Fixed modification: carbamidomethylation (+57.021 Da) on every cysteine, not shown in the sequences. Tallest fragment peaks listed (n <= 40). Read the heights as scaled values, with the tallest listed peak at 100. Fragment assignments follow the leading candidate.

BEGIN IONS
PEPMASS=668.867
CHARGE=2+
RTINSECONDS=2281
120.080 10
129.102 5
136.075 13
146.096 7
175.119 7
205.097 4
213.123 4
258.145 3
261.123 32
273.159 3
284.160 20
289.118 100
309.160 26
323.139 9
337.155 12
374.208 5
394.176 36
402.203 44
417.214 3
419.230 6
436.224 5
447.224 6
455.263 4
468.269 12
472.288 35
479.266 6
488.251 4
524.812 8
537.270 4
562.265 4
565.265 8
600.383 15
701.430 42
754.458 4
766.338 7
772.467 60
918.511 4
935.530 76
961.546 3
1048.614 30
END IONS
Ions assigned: [(175.12, "y1 +R"), (472.29, "y4 +PLS"), (600.38, "y5 +K"), (701.43, "y6 +T"), (772.47, "y7 +A"), (935.53, "y8 +Y"), (468.27, "y8^2"), (1048.61, "y9 +I"), (524.81, "y9^2"), (289.12, "b2 +[Delta:H(2)C(2)]-FD"), (402.20, "b3 +I"), (565.27, "b4 +Y"), (455.26, "y4-NH3"), (754.46, "y7-H2O"), (918.51, "y8-NH3"), (146.10, "a1"), (261.12, "a2"), (374.21, "a3"), (537.27, "a4"), (120.08, "F immonium"), (136.08, "Y immonium")]
Proposed sequence: [Delta:H(2)C(2)]-FDIYATKPLSR, probability 85%
Modified residues: an acetaldehyde adduct on the N-terminus; Theoretical neutral mass: 1335.7187 Da; Explained intensity: 76%; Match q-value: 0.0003; Taxon: Flavobacterium johnsoniae; Precursor neutral mass: 1335.719 Da

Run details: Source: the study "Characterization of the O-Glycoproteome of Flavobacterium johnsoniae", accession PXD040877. Species of origin: Flavobacterium johnsoniae UW101. Recorded for this sample: strain: UW101; extract: SDS-PAGE gel bands, trypsin digest. Protease for the digest: trypsin. The instrument in this experiment was Orbitrap Fusion Lumos.